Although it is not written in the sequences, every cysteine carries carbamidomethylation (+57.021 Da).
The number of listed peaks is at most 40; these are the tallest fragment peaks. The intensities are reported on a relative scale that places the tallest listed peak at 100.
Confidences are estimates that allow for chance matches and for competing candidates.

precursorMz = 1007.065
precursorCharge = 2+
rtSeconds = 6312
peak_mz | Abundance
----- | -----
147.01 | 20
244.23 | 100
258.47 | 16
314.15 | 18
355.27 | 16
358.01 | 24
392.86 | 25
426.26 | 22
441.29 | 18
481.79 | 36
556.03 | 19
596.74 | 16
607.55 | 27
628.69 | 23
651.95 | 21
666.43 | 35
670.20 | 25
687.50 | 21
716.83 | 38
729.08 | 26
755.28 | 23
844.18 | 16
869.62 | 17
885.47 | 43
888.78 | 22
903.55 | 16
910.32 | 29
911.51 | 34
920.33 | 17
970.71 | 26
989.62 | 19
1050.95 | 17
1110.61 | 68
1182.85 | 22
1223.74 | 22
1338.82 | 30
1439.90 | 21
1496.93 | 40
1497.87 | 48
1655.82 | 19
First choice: SLGTSAGTDITVNNVILLPK (prob. 90%)
Mods: none; Theoretical neutral mass: 2012.1154 Da; Explained intensity: 39%; Backbone bonds with an ion: 7 of 19; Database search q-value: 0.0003; Taxon: Danio rerio; Neutral mass: 2012.115 Da
Peaks accounted for:
* 244.23 = y2
* 1110.61 = y10
* 885.47 = b10-18
* 1496.93 = y14
* 1338.82 = y12
* 670.20 = y12^2
* 1223.74 = y11
* 1439.90 = y13
* 147.01 = y1
* 556.03 = y10^2
* 869.62 = y17-18^2
* 903.55 = b10

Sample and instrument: Organism of origin: Danio rerio. Experimental condition: material: extracellular vesicles. The proteins had been digested by trypsin. For these measurements the instrument was LTQ Orbitrap and fragmentation was done by HCD. Fragment m/z values are accurate only to about 0.5.